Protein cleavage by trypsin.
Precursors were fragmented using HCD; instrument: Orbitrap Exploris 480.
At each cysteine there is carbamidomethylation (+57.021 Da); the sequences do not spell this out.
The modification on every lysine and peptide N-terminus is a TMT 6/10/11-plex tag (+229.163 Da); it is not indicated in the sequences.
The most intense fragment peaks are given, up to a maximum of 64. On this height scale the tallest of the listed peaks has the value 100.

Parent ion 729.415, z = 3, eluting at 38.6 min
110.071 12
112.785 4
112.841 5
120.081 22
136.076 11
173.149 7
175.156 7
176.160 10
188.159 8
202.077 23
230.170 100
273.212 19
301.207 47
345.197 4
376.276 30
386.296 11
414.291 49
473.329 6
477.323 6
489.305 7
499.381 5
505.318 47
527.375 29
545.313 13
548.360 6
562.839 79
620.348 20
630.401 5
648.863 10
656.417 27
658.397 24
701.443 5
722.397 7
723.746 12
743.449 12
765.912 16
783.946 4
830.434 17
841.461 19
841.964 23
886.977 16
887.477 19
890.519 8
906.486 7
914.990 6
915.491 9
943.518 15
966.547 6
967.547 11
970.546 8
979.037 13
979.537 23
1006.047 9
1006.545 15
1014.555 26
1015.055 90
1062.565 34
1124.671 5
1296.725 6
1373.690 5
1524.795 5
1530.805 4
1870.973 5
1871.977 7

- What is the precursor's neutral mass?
  2185.223 Da, the result of (m/z minus 1.00728) times 3.

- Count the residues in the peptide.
  Number of residues: 13.

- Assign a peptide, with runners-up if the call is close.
  ALIESFGDFKDEK [99%]

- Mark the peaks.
  whole tag at 230.17, y5++ at 562.84, b2 at 414.29, y2 at 505.32, b1 at 301.21, b8 at 1062.57, y1 at 376.28, b3 at 527.38, b4 at 656.42, b11++ M+1 at 841.96, imm. F at 120.08, y3 at 620.35, y11++ M+1 at 887.48, b11++ at 841.46, a1 at 273.21, y10++ at 830.43, y11++ at 886.98, y9++ at 765.91, y12++ at 943.52, parent-NH3+++ at 723.75, b5 at 743.45, a2 at 386.30, y7++ at 648.86, b6 at 890.52, y4++ at 489.31, y8++ at 722.40, y7 at 1296.73, a3 at 499.38, y5 at 1124.67, b10++ at 783.95

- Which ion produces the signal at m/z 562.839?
  The peak at m/z 562.839 is y5++: the last 5 residues (FKDEK), charge 2+.

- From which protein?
  Transcription termination/antitermination protein NusA (nusA, A0A1Z3W725, Chryseobacterium indologenes), residues 5 to 17 (other genes whose proteins hold it: 1).

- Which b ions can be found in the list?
  b1, b2, b3, b4, b5, b6, b8, b10 and b11.

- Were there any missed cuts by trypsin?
  Missed cleavages: 1; C-terminal to K10.